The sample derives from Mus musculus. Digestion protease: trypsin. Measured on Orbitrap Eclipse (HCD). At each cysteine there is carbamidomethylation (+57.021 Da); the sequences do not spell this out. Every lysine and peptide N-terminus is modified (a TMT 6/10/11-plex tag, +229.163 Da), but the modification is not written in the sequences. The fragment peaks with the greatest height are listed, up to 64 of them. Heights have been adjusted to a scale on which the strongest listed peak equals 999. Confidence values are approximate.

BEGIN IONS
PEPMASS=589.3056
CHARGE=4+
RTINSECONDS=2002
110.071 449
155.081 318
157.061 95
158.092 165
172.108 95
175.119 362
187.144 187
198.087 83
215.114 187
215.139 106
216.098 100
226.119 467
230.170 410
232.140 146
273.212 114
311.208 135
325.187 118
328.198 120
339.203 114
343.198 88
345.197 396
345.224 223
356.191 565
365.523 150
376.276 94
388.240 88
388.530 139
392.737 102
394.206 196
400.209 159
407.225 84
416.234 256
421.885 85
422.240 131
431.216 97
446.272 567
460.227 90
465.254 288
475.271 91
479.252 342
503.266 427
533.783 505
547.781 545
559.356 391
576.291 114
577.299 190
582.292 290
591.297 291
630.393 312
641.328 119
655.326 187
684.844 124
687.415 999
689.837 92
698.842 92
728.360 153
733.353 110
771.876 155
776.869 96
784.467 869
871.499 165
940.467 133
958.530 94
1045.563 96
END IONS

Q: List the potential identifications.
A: DASPGRGSHSQSSSPGALTLGR
Estimated probability: 0.99
Close rivals: none close

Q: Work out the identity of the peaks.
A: 110.071 = immonium H; 155.081 = PG internal; 158.092 = y1-NH3; 175.119 = y1; 187.144 = LT-CO internal; 198.087 = SQ-H2O internal; 215.114 = y2-NH3; 215.139 = LT internal; 216.098 = SQ internal; 226.119 = PGA internal; 230.170 = cleaved tag; 232.140 = y2; 328.198 = y3-NH3; 339.203 = PGAL internal; 343.198 = GALT internal; 345.197 = b1; 345.224 = y3; 365.523 = b9³⁺; 388.240 = a2; 392.737 = y8²⁺; 407.225 = b6²⁺; 416.234 = b2; 446.272 = y4; 475.271 = a3; 479.252 = b8²⁺; 503.266 = b3; 547.781 = b9²⁺; 559.356 = y5; 582.292 = b10-H2O²⁺; 591.297 = b10²⁺; 630.393 = y6; 655.326 = b11²⁺; 687.415 = y7; 689.837 = b12-H2O²⁺; 698.842 = b12²⁺; 733.353 = b13-H2O²⁺; 776.869 = b14-H2O²⁺; 784.467 = y8; 871.499 = y9; 940.467 = b8-NH3; 958.530 = y10; 1045.563 = y11

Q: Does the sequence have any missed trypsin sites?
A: The count is 1, after R6.